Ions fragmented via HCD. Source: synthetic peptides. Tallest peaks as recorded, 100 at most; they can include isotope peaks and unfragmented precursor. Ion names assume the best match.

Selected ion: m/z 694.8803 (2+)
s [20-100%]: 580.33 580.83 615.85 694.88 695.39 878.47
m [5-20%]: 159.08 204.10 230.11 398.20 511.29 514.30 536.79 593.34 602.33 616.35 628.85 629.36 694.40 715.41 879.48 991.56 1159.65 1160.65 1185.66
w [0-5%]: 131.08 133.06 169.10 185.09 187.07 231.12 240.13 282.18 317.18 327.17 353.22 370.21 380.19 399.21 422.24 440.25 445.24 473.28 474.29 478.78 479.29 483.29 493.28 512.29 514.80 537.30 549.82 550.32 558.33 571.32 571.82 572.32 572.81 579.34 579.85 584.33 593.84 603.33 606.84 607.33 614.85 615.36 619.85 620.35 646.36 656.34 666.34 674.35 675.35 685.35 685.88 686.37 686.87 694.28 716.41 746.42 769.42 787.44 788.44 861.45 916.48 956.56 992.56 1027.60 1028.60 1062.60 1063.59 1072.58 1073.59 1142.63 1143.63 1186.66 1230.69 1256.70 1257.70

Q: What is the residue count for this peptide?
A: It has 13 residues.

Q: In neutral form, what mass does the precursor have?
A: Evaluating 2 × (m/z − 1.00728) gives 1387.746 Da.

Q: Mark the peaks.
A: 131.08 [a2] | 133.06 [y1] | 159.08 [b2] | 169.10 [AP internal] | 187.07 [y2-NH3] | 204.10 [y2] | 230.11 [b3] | 231.12 [b3 isotope] | 240.13 [AAP internal] | 282.18 [PAI internal] | 317.18 [y3] | 327.17 [b4] | 353.22 [APAI internal] | 370.21 [a5] | 380.19 [b5-H2O] | 398.20 [b5] | 399.21 [b5 isotope] | 445.24 [PAIY internal] | 473.28 [y4] | 474.29 [y4 isotope] | 483.29 [a6] | 493.28 [b6-H2O] | 511.29 [b6] | 512.29 [b6 isotope] | 536.79 [b10^2] | 537.30 [b10^2 isotope] | 558.33 [PAIYL internal] | 571.32 [y10-H2O^2] | 571.82 [y10-NH3^2] | 572.32 [y10-NH3^2 isotope] | 572.81 [y10-NH3^2 2nd isotope] | 580.33 [y10^2] | 580.83 [y10^2 isotope] | 584.33 [b11-H2O^2] | 593.34 [b11^2] | 593.84 [b11^2 isotope] | 602.33 [y5] | 603.33 [y5 isotope] | 606.84 [y11-H2O^2] | 607.33 [y11-NH3^2] | 615.85 [y11^2] | 616.35 [y11^2 isotope] | 619.85 [b12-H2O^2] | 620.35 [b12-H2O^2 isotope] | 628.85 [b12^2] | 629.36 [b12^2 isotope] | 646.36 [a7] | 656.34 [b7-H2O] | 674.35 [b7] | 675.35 [b7 isotope] | 685.88 [precursor-H2O^2] | 686.37 [precursor-NH3^2] | 694.88 [precursor^2] | 695.39 [precursor^2 isotope] | 715.41 [y6] | 716.41 [y6 isotope] | 769.42 [b8-H2O] | 787.44 [b8] | 788.44 [b8 isotope] | 861.45 [y7-NH3] | 878.47 [y7] | 879.48 [y7 isotope] | 916.48 [b9] | 991.56 [y8] | 992.56 [y8 isotope] | 1062.60 [y9] | 1063.59 [y9 isotope] | 1072.58 [b10] | 1073.59 [b10 isotope] | 1142.63 [y10-NH3] | 1143.63 [y10-NH3 isotope] | 1159.65 [y10] | 1160.65 [y10 isotope] | 1185.66 [b11] | 1186.66 [b11 isotope] | 1230.69 [y11] | 1256.70 [b12] | 1257.70 [b12 isotope]

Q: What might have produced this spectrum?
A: SAAPAIYLERIAN (firm)

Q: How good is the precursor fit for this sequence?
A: The theoretical m/z is 694.8803, which gives an error of +0.1 ppm.

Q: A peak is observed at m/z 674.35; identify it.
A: The annotation at m/z 674.35 is b7, which stands for the first 7 residues (SAAPAIY), charge 1+.